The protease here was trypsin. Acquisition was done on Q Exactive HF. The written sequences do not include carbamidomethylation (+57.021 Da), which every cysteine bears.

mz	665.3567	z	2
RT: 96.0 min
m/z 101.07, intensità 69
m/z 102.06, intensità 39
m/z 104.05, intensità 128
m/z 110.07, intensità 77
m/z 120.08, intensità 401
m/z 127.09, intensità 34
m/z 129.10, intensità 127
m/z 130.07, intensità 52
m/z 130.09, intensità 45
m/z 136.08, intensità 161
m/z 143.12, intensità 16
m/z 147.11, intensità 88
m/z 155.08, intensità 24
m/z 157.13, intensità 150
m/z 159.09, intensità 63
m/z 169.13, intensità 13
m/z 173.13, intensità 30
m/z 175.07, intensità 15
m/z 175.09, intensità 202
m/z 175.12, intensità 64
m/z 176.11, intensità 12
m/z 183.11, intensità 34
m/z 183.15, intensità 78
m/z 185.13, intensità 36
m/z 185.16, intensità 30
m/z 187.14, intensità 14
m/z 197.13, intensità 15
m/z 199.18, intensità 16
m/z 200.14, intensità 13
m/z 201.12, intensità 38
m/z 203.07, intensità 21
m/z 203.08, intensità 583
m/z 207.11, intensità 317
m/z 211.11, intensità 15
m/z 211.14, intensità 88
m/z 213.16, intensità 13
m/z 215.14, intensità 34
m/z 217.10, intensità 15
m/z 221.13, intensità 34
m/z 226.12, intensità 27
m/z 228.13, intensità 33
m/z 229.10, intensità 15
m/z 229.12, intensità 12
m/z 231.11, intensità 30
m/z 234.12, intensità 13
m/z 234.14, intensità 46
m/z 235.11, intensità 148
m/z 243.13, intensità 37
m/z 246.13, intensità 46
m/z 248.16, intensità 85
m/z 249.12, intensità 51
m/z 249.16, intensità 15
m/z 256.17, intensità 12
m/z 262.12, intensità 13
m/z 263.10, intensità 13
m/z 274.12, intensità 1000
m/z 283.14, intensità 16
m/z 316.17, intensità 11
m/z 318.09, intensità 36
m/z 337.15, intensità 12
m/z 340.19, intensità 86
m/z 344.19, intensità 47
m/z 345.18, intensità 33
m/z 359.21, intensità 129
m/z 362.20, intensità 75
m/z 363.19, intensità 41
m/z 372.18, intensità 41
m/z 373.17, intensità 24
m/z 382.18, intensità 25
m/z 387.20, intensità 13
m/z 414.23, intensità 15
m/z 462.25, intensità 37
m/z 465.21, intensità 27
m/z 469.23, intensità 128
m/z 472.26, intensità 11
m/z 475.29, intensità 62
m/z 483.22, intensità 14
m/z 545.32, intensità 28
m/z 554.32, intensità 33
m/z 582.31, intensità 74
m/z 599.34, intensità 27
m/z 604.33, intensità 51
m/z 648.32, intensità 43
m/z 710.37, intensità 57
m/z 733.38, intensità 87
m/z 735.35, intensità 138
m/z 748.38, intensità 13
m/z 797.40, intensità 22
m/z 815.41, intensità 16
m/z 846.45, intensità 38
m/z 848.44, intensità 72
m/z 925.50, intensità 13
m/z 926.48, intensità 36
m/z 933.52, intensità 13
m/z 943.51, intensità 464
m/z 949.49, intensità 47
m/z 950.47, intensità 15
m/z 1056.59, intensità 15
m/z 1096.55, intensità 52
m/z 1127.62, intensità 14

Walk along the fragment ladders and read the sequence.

The uncharged mass of the precursor at m/z 665.3567 (2+) is 1328.699 Da.

Reading the y ions from the C-terminus, with water plus a proton (19.018) as the start:
y1 147.11: +128.09 = K
y2 234.14: +87.03 = S
y3 362.20: +128.06 = Q
y4 475.29: +113.09 = L/I
y5 604.33: +129.04 = E
y6 733.38: +129.05 = E
y7 846.45: +113.07 = L/I
y8 943.51: +97.06 = P
y9 1056.59: +113.08 = L/I
y10 1127.62: +71.03 = A
The last y ion falls 202.09 short of MH+, which corresponds to a gap that may be A + M, or T + T (this step gives no order)

b ladder from the N-terminus, baseline proton = 1.007:
b2 203.08: +202.07 = a gap that may be A + M, or D + S (this step gives no order)
b3 274.12: +71.04 = A
b4 387.20: +113.08 = L/I

Partial sequence: [202.07 Da]ALPLEELQSK. Mass does not tell L from I, so L stands for either.

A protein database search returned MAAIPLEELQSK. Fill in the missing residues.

202.07 Da is MA, whose residues add up to 202.078.
Its calculated mass is 1328.701 Da, and the precursor gives 1328.699.

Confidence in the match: 99%
Fragment ions: 101.07 Imm-Q, 102.06 Imm-E, 104.05 Imm-M, 129.10 y1-H2O, 130.09 y1-NH3, 147.11 y1, 157.13 int. AI-CO, 175.09 a2, 183.15 int. IP-CO, 185.13 int. AI, 203.08 b2, 211.14 int. IP, 215.14 int. LE-CO, 234.14 y2, 243.13 int. LE, 246.13 a3, 256.17 int. AAI, 274.12 b3, 340.19 int. PLE, 344.19 y3-H2O, 345.18 y3-NH3, 359.21 a4, 362.20 y3, 372.18 int. LEE, 387.20 b4, 469.23 int. PLEE, 472.26 y8++, 475.29 y4, 582.31 int. PLEEL, 604.33 y5, 710.37 int. PLEELQ, 733.38 y6, 846.45 y7, 925.50 y8-H2O, 926.48 y8-NH3, 943.51 y8, 1056.59 y9, 1127.62 y10
Further peaks fit a co-eluting peptide: SFFTISGEVDTK [z=2] - 235.11 b2, 248.16 y2, 363.19 y3, 382.18 b3, 462.25 y4, 648.32 y6, 735.35 y7, 848.44 y8, 949.49 y9, 1096.55 y10